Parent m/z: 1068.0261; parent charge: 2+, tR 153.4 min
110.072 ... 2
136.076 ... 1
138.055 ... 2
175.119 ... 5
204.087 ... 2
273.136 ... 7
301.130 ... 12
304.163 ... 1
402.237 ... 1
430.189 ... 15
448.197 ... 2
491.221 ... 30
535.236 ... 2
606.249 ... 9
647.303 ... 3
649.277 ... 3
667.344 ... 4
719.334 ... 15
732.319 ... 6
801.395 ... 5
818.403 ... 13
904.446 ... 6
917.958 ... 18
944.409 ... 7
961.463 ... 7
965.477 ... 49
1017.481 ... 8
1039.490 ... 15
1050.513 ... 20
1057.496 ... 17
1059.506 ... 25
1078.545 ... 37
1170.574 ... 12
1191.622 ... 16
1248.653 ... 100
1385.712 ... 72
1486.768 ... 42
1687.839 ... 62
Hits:
#1 HYFSNTHGLIFVIDSNDR, firm
Formula: C96H139N27O29 | Bonds covered: 14 of 17 | Source protein: ADP-ribosylation factor (BN1205_055320, V5B319) | Residues the ladder does not order: H1-Y2, S15-D17
Annotated peaks: y1 (175.119); y4 (491.221); y5 (606.249); y6 (719.334); y7 (818.403); y8 (965.477); y9 (1078.545); y10 (1191.622); y11 (1248.653); y12 (1385.712); y13 (1486.768); y15 (1687.839); y16 2+ (917.958); b2 (301.130); b3 (448.197); b4 (535.236); b5 (649.277); b8 (944.409); b9 (1057.496); b10 (1170.574); b3-H2O (430.189); b6-H2O (732.319); b9-H2O (1039.490); a2 (273.136); precursor-NH3 2+ (1059.506); immonium H (110.072); immonium Y (136.076)

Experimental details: The study covers Homo sapiens and Toxoplasma gondii RH. The sample: strain: RH AP2XII-1 mAID / AP2XI-2 mAID; material: infected human foreskin fibroblast cells; genotype: AP2XII-1 and AP2XI-2 conditional double knockdown (auxin-inducible degron); treatment: indole-3-acetic acid (AP2 depletion); time: 48 h; medium: DMEM with 10% fetal bovine serum. Cleaved with trypsin. The measurements were made on Q Exactive HF.